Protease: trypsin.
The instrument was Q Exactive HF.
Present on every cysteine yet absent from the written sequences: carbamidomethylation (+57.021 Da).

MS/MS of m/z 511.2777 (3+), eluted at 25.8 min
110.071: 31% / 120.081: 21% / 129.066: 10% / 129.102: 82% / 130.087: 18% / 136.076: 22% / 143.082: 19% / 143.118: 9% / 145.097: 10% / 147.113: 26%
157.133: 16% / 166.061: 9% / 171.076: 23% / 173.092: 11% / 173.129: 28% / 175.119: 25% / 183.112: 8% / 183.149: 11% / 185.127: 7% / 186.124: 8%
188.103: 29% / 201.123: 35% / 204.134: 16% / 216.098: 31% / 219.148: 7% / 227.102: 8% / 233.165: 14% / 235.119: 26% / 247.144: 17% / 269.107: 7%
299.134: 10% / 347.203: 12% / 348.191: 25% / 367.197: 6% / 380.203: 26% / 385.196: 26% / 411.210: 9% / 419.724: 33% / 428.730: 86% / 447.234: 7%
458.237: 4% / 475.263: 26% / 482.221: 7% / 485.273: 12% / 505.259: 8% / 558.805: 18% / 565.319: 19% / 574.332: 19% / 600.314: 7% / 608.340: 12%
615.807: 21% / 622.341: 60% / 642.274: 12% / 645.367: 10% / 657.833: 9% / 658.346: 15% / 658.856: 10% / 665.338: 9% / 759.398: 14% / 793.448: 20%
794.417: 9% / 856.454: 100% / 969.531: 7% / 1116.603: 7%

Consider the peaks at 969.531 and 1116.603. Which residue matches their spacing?
The gap comes to 147.072. The residue that fits is phenylalanine (F), residue mass 147.068.

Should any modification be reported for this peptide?
Modifications to report: none.

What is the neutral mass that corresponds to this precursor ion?
M = (m/z − 1.00728) × 3 = 1530.811 Da.

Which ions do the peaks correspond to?
y1 = 175.119; y5 = 565.319; y6 = 622.341; y7 = 759.398; y7 2+ = 380.203; y8 = 856.454; y8 2+ = 428.730; y9 = 969.531; y9 2+ = 485.273; y10 = 1116.603; y10 2+ = 558.805; y11 2+ = 608.340; b2 = 216.098; b3-H2O = 299.134; b8-NH3 2+ = 447.234; a2 = 188.103; int(TV-CO) = 173.129; int(TV-H2O) = 183.112; int(TV) = 201.123; int(VF-CO) = 219.148; int(PH) = 235.119; int(VF) = 247.144; int(TVF) = 348.191; H immonium = 110.071; F immonium = 120.081

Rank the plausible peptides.
  NTTVFIPHGPGHVR (good)

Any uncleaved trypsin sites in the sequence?
No missed sites.

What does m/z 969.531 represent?
The identity of the m/z 969.531 peak is y9: the last 9 residues (IPHGPGHVR), charge 1+.